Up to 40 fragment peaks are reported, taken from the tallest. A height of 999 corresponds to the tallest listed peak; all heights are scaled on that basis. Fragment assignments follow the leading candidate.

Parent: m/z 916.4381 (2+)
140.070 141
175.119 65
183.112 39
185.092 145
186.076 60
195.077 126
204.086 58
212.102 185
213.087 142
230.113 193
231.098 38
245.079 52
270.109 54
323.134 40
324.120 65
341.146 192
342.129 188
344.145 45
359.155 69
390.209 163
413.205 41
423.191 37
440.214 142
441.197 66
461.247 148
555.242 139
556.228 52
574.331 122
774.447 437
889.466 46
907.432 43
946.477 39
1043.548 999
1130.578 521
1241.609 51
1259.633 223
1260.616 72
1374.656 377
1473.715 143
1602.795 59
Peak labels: 175.119: y1 | 390.209: y4 | 461.247: y5 | 574.331: y6 | 774.447: y8 | 889.466: y9 | 1043.548: y11 | 1130.578: y12 | 1374.656: y14 | 1473.715: y15 | 230.113: b2 | 359.155: b3 | 1241.609: y13-H2O | 212.102: b2-H2O | 213.087: b2-NH3 | 341.146: b3-H2O | 342.129: b3-NH3 | 440.214: b4-H2O | 441.197: b4-NH3 | 555.242: b5-H2O | 556.228: b5-NH3 | 907.432: precursor-H2O(2+) | 185.092: int SP | 231.098: int TE | 270.109: int PGD | 344.145: int EVD
Possible peptides:
* QTEVDESPGDSLLASGAR [firm, 99%]
Monoisotopic mass: 1830.8595 Da; Mass error: +1.1 ppm; Matched intensity: 82%; Source protein: Opioid growth factor receptor (OGFR, A0A9L0R2K2); Observed mass: 1830.862 Da; Order not shown by the fragments: Q1-T2, D5-E6, P8-G9, S11-L12, S15-A17

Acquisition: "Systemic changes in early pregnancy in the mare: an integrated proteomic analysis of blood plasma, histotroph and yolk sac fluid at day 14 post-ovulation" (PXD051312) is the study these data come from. The specimen is from Equus caballus. Enzyme: trypsin. Fragmentation by HCD.